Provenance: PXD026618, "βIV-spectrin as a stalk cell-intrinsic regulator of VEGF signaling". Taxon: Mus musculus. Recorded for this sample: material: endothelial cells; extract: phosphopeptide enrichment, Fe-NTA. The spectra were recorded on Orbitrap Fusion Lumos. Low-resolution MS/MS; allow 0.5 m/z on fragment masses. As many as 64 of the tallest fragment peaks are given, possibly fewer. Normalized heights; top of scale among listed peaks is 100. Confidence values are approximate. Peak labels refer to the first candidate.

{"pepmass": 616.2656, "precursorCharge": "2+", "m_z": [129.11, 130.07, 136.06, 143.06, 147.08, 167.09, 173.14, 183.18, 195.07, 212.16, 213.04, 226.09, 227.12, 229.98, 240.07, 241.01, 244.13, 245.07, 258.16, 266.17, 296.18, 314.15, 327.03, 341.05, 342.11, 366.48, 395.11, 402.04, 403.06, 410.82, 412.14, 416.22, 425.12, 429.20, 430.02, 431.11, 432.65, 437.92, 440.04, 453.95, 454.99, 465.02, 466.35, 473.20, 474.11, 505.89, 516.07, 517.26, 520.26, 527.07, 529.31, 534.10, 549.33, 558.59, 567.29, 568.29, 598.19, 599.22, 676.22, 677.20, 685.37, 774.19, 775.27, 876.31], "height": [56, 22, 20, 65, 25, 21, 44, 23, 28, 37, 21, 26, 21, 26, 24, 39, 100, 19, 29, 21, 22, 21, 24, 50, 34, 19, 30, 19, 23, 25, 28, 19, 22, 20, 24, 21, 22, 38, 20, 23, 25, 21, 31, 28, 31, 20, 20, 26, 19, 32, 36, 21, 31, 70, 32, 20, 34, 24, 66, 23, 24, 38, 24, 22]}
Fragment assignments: 147.08 y1 +K | 244.13 y2 +P | 425.12 y3 +T(+79.97) | 774.19 y6 +SDF | 258.16 b2 +QE | 129.11 y1-H2O | 226.09 y2-H2O | 327.03 y3-H3PO4 | 474.11 y4-H3PO4 | 676.22 y6-H3PO4 | 876.31 y8-H3PO4 | 240.07 b2-H2O | 241.01 b2-NH3 | 341.05 b3-H2O | 440.04 b4-H2O | 229.98 a2 | 567.29 precursor-H3PO4++ | 677.20 y6-H3PO4 isotope
Match: QETVSDFT(+79.97)PK [very high]
Modifications: phosphorylation on T8 | Elemental formula: C50H79N12O22P | Precursor error: -0.2 ppm | Share of listed intensity explained: 34% | Protein match: Pre-mRNA-processing factor 40 homolog A (Prpf40a, Q9R1C7) | Residues: 362-371 | Organism: Mus musculus | Order not shown by the fragments: Q1-E2, T3-V4, S5-F7